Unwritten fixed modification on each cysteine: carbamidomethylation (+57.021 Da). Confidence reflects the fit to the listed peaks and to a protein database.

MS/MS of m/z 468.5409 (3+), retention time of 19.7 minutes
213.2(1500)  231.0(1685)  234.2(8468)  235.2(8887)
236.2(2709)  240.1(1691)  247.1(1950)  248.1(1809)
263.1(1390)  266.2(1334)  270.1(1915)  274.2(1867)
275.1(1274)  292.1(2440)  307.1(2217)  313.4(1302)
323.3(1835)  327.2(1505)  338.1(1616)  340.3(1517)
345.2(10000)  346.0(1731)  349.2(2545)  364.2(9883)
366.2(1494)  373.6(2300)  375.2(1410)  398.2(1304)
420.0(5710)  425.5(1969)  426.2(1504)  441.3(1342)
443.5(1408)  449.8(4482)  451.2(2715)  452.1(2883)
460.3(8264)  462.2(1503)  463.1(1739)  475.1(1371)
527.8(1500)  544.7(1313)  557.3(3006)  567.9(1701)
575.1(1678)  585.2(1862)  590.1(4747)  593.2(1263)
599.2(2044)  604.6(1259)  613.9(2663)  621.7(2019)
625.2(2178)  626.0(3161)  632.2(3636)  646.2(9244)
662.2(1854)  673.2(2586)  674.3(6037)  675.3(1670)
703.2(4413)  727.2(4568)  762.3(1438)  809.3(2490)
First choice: GPDDEQYHIDSK [90%]
Modified residues: none
Molecular formula: C59H86N16O24
Calculated monoisotopic mass: 1402.6001 Da
Precursor error: +0.6 ppm
Organism: Bacillus subtilis
Order not fixed by the main ion series: P2-D3, D4-Q6, S11-K12
Interpreted peaks: 234.2 -> y2, 349.2 -> y3, 462.2 -> y4, 599.2 -> y5, 762.3 -> y6, 567.9 -> y9++, 674.3 -> y11++, 449.8 -> y11+++, 270.1 -> b3, 625.2 -> y10++ or b6-NH3

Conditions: The sample is from Bacillus subtilis subsp. subtilis NCIB 3610 = ATCC 6051 = DSM 10. Sample details: strain: NCIB 3610; material: pellicle biofilm cells; time: 32 h. enzyme=trypsin. The method of fragmentation was HCD. The fragment scans are low resolution (about ±0.5 m/z).